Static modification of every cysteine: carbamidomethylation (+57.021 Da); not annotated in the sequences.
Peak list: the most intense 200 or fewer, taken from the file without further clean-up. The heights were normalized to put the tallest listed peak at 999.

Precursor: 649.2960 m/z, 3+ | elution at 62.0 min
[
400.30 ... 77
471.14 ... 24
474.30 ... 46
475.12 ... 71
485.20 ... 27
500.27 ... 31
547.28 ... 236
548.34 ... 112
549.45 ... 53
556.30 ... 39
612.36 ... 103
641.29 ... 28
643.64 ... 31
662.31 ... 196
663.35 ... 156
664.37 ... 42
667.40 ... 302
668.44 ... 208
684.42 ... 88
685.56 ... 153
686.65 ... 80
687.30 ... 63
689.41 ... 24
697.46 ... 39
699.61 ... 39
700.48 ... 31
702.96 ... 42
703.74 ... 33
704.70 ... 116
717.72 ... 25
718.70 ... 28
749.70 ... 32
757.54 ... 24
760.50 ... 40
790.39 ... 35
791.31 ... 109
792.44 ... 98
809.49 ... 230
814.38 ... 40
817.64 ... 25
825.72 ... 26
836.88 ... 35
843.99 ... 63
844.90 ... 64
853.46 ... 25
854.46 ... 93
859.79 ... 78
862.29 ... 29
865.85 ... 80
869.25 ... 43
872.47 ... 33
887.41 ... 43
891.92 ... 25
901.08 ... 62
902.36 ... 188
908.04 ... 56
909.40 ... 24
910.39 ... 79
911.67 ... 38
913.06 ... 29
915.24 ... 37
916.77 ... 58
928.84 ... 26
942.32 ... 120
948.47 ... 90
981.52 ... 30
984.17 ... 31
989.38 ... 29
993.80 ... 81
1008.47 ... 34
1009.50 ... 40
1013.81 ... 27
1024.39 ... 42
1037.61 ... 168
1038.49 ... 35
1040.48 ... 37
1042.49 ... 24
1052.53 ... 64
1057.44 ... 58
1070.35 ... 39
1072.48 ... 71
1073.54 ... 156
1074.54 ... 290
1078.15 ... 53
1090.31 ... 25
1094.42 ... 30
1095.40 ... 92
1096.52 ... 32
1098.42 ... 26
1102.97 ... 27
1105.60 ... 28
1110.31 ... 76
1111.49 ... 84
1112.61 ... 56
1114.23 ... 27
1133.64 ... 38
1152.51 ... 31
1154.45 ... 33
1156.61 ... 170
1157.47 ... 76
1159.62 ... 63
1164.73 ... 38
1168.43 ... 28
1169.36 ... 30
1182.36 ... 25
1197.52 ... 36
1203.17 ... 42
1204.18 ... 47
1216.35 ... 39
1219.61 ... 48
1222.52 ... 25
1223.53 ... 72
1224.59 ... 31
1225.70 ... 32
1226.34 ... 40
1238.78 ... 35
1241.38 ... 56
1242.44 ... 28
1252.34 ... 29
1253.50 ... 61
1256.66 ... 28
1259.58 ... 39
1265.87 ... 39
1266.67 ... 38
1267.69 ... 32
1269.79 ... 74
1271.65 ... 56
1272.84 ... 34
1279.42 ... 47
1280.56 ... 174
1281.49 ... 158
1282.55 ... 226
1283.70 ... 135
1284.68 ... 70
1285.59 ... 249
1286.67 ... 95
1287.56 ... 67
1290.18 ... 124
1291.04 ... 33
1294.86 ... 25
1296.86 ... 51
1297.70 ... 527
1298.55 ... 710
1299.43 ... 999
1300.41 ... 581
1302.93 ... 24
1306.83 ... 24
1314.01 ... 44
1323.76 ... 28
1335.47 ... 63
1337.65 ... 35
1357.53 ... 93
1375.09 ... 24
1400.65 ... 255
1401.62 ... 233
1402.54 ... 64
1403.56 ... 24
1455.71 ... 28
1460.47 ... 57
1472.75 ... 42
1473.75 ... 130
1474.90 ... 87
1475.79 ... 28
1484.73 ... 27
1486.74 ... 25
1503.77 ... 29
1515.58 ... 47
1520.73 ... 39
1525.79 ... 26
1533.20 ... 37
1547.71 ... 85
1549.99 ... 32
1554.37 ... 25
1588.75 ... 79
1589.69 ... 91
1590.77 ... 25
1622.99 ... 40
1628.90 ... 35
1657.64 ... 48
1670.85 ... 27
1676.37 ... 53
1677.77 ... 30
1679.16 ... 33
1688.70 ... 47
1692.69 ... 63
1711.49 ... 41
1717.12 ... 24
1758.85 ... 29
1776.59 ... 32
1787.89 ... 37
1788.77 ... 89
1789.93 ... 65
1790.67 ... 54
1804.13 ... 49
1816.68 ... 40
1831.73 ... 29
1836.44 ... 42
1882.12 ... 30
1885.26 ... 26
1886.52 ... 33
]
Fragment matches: [(547.28, "z4"), (662.31, "z5 +D"), (791.31, "z6 +E"), (1037.61, "z8 +VM[Oxidation]"), (1222.52, "z10 +QG"), (612.36, "c5"), (853.46, "c7 +IQ"), (1156.61, "c10 +GVM[Oxidation]"), (1285.59, "c11 +E"), (1400.65, "c12 +D"), (1547.71, "c13 +M[Oxidation]"), (1788.77, "c15 +QL")]
Assignment: ENVDHIQGVM[Oxidation]EDM[Oxidation]QLR (prob. 0.90)
Mods: oxidation on M10 and oxidation on M13; Chemical formula: C78H128N24O30S2; Theoretical neutral mass: 1944.8670 Da; Error: -0.4 ppm; Explained intensity: 11%; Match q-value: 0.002; From protein: SEC14 domain and spectrin repeat-containing protein 1 (Sestd1, Q80UK0); Residues: 463-478; Organism: Mus musculus; Order not fixed by the main ion series: E1-H5, V9-M10, Q14-L15

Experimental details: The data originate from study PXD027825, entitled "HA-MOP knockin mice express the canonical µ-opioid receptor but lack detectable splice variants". Species: Mus musculus. Experimental condition: material: brain HA immunoprecipitate, HA-MOP gel band; genotype: HA-MOP knock-in (HA-tagged Oprm1); treatment: morphine; dose: 30 mg/kg i.p; time: 30 min; extract: anti-HA immunoprecipitation, in-gel tryptic digest. Protease for the digest: trypsin. Mass spectrometer: LTQ Orbitrap Velos. Fragmentation method: ETD. The fragment scans are low resolution (about ±0.5 m/z).